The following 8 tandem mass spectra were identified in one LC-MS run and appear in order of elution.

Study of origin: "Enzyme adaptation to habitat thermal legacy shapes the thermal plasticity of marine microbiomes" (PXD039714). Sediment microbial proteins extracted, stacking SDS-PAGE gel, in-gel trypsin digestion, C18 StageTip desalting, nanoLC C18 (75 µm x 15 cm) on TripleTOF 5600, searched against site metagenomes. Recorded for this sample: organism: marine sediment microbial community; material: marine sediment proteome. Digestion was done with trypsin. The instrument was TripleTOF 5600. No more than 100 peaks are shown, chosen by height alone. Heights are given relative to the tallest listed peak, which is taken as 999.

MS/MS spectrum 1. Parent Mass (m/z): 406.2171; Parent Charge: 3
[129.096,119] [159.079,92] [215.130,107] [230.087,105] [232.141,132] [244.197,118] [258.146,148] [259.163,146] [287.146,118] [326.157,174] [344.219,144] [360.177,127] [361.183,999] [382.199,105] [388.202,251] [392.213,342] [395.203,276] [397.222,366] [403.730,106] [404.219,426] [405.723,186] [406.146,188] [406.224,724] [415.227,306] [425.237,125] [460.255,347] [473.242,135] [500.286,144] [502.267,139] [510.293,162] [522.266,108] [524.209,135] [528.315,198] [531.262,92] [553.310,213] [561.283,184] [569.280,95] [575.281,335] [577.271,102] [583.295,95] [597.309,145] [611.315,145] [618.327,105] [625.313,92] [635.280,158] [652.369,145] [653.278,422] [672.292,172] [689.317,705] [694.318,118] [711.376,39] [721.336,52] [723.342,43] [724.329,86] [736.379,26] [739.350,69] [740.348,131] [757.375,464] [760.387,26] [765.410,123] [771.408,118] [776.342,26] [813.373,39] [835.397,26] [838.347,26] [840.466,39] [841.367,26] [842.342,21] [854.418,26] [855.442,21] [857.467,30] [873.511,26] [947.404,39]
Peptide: KANTINDVEGR (90%)
Neutral mass: 1215.629 Da
Fragment assignments:
232.141	y2
361.183	y3
460.255	y4
575.281	y5
689.317	y6
415.227	b4
528.315	b5
757.375	b7
672.292	y6-NH3
397.222	b4-H2O
510.293	b5-H2O
740.348	b7-NH3

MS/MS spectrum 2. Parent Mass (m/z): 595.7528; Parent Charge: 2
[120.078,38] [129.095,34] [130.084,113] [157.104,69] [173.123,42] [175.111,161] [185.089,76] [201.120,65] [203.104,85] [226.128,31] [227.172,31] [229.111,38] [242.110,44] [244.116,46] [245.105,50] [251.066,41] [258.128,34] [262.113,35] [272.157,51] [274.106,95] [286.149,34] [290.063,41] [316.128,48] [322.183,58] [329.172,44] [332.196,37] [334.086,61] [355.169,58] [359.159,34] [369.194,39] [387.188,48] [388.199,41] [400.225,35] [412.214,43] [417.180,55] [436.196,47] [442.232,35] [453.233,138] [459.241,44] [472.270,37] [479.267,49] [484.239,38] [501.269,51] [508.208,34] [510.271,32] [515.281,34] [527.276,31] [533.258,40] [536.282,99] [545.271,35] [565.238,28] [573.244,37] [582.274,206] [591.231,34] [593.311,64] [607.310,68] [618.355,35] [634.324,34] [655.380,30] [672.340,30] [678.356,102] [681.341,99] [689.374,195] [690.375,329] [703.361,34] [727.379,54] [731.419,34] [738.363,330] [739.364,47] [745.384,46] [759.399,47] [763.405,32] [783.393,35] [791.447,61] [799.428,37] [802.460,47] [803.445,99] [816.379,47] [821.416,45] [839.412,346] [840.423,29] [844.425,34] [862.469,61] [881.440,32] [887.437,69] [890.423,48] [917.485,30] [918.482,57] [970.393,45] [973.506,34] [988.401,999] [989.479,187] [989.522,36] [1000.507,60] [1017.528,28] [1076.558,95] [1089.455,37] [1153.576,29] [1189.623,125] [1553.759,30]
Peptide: TTC[+45.9877]TGVEMFR (90%)
Neutral mass: 1189.491 Da
Fragment assignments:
453.233	y3
582.274	y4
681.341	y5
738.363	y6
839.412	y7
988.401	y8
1089.455	y9
203.104	b2
565.238	y4-NH3
970.393	y8-H2O
334.086	b3-H2O
591.231	b6-H2O
175.111	a2
387.188	int TGVE
417.180	int GVEM
739.364	y6 iso1
840.423	y7 iso1

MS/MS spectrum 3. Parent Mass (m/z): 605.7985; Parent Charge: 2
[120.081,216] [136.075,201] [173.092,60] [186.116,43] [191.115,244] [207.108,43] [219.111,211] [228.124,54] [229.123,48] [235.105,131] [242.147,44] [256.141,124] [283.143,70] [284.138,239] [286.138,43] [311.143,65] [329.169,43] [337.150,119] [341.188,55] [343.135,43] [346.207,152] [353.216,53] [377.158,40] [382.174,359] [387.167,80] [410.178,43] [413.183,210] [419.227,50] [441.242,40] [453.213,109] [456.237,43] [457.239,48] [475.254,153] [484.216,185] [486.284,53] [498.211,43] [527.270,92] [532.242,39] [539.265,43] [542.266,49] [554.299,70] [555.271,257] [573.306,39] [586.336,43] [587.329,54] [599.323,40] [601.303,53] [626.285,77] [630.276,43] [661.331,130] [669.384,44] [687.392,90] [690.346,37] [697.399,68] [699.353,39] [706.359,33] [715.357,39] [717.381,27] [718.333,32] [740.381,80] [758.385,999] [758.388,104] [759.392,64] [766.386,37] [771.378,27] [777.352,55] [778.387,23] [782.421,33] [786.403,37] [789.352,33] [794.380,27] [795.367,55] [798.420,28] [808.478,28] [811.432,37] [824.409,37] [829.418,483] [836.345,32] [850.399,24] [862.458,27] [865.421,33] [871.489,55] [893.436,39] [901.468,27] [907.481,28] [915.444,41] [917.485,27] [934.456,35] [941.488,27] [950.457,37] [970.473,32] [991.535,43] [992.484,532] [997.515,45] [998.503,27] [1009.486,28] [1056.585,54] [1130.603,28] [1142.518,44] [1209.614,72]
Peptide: AFYAPWEAAGK (99%)
Neutral mass: 1209.582 Da
Fragment assignments:
346.207	y4
475.254	y5
661.331	y6
758.385	y7
829.418	y8
992.484	y9
219.111	b2
382.174	b3
453.213	b4
457.239	y5-H2O
229.123	y5-H2O++
740.381	y7-H2O
718.333	b6-H2O
191.115	a2
284.138	int PW
387.167	int WEA
413.183	int PWE
484.216	int APWE
120.081	imm. F
136.075	imm. Y
759.392	y7 iso1

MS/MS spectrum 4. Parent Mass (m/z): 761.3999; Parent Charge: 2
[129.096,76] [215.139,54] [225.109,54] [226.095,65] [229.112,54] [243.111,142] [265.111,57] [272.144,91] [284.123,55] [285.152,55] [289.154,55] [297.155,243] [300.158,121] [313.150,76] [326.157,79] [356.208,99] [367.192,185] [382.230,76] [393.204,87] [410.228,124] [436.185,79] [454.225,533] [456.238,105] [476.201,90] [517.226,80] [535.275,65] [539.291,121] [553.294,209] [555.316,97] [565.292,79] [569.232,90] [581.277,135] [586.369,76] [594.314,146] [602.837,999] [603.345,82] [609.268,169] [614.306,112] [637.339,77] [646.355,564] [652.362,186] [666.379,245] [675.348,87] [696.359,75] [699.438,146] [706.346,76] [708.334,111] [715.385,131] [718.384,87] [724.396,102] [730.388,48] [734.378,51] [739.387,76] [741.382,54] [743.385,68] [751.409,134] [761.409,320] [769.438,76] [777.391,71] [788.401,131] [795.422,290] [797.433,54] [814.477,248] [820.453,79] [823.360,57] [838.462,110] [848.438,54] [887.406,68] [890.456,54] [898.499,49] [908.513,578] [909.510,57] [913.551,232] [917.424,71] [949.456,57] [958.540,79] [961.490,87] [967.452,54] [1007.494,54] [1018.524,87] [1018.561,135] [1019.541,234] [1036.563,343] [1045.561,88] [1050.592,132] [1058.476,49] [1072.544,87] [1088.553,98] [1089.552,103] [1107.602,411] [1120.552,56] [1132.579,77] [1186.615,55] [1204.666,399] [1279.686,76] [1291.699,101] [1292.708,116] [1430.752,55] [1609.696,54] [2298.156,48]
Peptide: LDDQHVDLALLNR (90%)
Neutral mass: 1520.785 Da
Fragment assignments:
586.369	y5
699.438	y6
814.477	y7
913.551	y8
1050.592	y9
609.268	b5
708.334	b6
823.360	b7
1007.494	b9
1120.552	b10
696.359	y12-NH3++
761.409	precursor++

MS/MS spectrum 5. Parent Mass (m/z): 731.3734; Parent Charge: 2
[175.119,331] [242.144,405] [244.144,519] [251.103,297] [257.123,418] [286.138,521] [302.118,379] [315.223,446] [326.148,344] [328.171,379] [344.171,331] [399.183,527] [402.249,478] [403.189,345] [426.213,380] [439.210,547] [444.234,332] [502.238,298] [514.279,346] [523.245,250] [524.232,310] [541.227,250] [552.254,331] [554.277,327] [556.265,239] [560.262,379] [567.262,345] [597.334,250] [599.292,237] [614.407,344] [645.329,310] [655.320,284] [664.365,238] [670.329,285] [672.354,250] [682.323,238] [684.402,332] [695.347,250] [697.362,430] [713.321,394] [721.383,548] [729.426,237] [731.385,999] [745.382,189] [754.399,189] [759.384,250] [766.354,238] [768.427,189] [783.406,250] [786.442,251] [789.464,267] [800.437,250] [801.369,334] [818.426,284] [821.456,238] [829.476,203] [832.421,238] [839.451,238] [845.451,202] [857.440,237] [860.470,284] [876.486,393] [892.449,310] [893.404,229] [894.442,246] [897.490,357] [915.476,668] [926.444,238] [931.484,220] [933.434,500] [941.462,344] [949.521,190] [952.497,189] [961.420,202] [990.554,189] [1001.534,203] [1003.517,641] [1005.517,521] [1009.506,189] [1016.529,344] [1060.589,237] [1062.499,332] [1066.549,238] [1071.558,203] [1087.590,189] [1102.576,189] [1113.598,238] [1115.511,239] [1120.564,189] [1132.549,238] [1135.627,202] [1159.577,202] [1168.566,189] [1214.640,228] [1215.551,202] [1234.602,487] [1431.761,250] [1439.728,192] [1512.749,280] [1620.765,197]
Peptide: LNNDEFDLVAVGR (90%)
Neutral mass: 1460.732 Da
Fragment assignments:
175.119	y1
402.249	y4
614.407	y6
729.426	y7
876.486	y8
1005.517	y9
1120.564	y10
1234.602	y11
961.420	b8
933.434	a8

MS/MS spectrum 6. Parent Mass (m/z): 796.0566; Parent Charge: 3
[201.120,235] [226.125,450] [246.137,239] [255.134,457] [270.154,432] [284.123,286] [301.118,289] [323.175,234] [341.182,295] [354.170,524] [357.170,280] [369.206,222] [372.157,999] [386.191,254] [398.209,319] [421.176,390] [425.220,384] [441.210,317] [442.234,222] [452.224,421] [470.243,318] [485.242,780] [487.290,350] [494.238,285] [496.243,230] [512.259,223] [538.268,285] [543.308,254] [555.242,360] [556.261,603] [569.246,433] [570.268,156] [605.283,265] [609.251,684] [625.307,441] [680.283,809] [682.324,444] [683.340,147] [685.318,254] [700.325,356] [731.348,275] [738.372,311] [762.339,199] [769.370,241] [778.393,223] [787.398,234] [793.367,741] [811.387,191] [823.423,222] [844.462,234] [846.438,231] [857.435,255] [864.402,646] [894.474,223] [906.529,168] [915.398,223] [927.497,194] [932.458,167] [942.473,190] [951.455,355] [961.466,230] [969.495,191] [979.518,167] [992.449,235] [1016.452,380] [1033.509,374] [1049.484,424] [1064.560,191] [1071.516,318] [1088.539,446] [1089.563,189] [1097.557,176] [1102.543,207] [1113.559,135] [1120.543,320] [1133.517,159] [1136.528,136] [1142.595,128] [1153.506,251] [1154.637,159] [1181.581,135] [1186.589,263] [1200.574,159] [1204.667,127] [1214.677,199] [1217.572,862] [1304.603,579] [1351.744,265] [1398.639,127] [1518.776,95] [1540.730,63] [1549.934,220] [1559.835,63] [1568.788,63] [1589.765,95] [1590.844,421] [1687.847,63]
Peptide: NADAISQPATLSPAGQAIATSC[+45.9877]PR (90%)
Neutral mass: 2385.148 Da
Fragment assignments:
421.176	y3
609.251	y5
680.283	y6
793.367	y7
864.402	y8
992.449	y9
1049.484	y10
1120.543	y11
1217.572	y12
1304.603	y13
1589.765	y16
951.455	y19++
301.118	b3
372.157	b4
485.242	b5
700.325	b7
942.473	y19-H2O++
555.242	b6-NH3
682.324	b7-H2O

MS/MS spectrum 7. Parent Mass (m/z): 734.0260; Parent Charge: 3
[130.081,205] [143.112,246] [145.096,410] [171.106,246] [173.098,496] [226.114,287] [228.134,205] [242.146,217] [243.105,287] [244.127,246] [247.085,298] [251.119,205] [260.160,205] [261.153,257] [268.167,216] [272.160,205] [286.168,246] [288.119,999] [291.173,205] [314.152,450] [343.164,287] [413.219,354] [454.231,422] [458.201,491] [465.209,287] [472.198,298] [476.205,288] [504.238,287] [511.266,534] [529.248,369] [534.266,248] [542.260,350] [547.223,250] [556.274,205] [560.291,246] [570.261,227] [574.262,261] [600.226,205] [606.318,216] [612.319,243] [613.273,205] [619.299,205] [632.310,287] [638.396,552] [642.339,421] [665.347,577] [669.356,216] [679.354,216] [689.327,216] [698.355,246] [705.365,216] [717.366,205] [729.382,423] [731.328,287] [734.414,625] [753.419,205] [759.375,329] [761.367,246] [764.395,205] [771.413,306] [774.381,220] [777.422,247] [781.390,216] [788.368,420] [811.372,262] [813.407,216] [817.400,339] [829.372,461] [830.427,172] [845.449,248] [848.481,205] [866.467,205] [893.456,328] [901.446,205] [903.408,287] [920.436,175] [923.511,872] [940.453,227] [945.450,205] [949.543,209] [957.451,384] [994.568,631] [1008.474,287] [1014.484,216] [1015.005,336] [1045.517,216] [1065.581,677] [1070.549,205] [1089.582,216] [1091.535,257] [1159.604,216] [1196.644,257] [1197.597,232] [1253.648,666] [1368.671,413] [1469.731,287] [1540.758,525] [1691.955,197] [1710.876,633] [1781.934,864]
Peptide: TADMAGIATDGMAAGIDKSYLK (99%)
Neutral mass: 2199.056 Da
Fragment assignments:
638.396	y5
753.419	y6
923.511	y8
994.568	y9
1065.581	y10
1196.644	y11
1253.648	y12
1368.671	y13
1469.731	y14
1540.758	y15
1710.876	y17
1781.934	y18
1014.484	y20++
288.119	b3
547.223	b6
731.328	b8
848.481	y7-H2O
145.096	a2

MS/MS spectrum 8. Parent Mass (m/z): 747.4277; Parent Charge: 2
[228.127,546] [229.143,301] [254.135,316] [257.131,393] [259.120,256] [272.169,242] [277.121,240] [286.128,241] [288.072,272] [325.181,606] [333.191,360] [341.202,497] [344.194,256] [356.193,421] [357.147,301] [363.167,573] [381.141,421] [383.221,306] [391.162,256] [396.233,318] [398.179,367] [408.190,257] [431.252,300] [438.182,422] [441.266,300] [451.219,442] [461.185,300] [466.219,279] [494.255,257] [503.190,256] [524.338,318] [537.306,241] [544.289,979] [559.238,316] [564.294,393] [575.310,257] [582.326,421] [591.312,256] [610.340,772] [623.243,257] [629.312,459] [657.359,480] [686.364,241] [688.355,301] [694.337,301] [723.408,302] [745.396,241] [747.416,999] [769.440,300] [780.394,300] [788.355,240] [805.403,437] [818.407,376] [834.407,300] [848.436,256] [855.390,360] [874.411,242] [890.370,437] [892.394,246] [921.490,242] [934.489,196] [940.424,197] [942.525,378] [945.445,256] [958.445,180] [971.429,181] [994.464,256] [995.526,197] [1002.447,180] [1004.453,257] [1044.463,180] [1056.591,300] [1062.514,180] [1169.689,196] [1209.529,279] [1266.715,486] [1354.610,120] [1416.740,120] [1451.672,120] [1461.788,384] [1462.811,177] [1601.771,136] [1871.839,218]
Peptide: VQPINTALIPNWK (90%)
Neutral mass: 1492.841 Da
Fragment assignments:
333.191	y2
544.289	y4
657.359	y5
942.525	y8
1056.591	y9
1169.689	y10
1266.715	y11
325.181	b3